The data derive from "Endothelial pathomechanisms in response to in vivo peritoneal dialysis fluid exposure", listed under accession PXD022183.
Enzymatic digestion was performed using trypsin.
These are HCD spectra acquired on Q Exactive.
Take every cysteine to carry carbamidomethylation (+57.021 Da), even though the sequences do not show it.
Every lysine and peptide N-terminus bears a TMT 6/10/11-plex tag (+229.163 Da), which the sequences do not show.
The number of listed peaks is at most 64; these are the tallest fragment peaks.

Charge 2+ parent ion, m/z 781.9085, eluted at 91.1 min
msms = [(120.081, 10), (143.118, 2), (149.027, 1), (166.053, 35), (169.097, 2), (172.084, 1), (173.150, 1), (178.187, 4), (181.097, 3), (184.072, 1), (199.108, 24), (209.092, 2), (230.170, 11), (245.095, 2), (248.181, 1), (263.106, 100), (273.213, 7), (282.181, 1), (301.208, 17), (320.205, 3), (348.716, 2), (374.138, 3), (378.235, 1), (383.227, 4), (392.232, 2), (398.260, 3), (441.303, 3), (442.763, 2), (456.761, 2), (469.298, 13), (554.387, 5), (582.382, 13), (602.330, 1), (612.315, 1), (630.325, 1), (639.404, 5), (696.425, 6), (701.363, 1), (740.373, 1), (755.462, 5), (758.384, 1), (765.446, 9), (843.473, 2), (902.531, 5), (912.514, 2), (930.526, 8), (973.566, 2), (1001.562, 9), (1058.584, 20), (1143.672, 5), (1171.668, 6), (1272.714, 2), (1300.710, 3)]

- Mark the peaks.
  166.053: y1 +M[Oxidation]; 263.106: y2 +P; 301.208: b1 +A; 398.260: b2 +P; 469.298: b3 +A; 582.382: b4 +L; 639.404: b5 +G; 696.425: b6 +G; 930.526: b8 +SF; 1001.562: b9 +A; 1058.584: b10 +G; 1171.668: b11 +L; 1300.710: b12 +E; 199.108: y2-64; 245.095: y2-18; 374.138: y3-18; 765.446: b7-18; 912.514: b8-18; 273.213: a1; 441.303: a3; 554.387: a4; 902.531: a8; 973.566: a9; 1143.672: a11; 1272.714: a12; 169.097: internal PA; 282.181: internal PAL; 120.081: imm F; 230.170: intact tag

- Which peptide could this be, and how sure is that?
  APALGGSFAGLEPM[Oxidation], probability 0.95 or APALGGSFAGLEP[Oxidation]M, probability 0.05

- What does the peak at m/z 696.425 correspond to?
  The m/z 696.425 peak is b6, meaning the first 6 residues (APALGG), charge 1+.

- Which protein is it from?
  Acyl-coenzyme A thioesterase 1 (ACOT1, Q86TX2), residues 65 to 78; number of other genes with the same peptide: 2.